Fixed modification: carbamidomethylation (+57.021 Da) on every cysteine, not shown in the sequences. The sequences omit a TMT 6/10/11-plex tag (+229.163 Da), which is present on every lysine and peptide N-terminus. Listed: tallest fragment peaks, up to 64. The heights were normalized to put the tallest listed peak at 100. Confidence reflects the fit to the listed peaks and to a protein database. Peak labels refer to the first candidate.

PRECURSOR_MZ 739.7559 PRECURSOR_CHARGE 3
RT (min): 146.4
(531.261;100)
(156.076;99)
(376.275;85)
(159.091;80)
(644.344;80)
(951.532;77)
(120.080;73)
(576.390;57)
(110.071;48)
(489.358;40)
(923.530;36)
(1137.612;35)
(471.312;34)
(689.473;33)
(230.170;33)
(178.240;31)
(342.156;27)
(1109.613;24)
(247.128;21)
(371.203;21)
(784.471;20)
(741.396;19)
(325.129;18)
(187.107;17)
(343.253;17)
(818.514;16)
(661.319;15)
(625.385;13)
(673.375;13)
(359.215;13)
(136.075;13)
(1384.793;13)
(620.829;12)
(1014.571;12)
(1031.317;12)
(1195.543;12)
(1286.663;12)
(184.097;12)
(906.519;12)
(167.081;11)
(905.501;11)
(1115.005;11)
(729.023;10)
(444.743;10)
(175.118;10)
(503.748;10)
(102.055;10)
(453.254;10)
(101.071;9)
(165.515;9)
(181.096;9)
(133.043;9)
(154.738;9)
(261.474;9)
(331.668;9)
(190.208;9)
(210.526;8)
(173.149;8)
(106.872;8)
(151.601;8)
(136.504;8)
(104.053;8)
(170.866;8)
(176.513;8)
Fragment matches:
101.071  immonium Q
102.055  immonium E
120.080  immonium F
230.170  whole tag
343.253  b1
376.275  y1
471.312  b2
489.358  y2
576.390  y3
625.385  b4
661.319  PSFTDL internal
689.473  y4
818.514  y5
905.501  b7-H2O
1286.663  b10
Plausible peptides: {"IQPGNPSFTDLELSLK": "99%"}
Modifications: only the fixed ones
Elemental formula: C95[13C]8H167N21[15N]2O30
Monoisotopic mass: 2216.2458 Da
Mass error: +0.0 ppm
Matched intensity: 30%
Residues the ladder does not order: P3-G4, N5-D10

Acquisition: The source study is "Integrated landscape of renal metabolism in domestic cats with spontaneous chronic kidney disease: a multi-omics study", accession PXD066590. The biological material was derived from Felis catus. Conditions of this sample: material: kidney cortex. Enzyme used for proteolysis: trypsin. These spectra were measured on Orbitrap Fusion Lumos.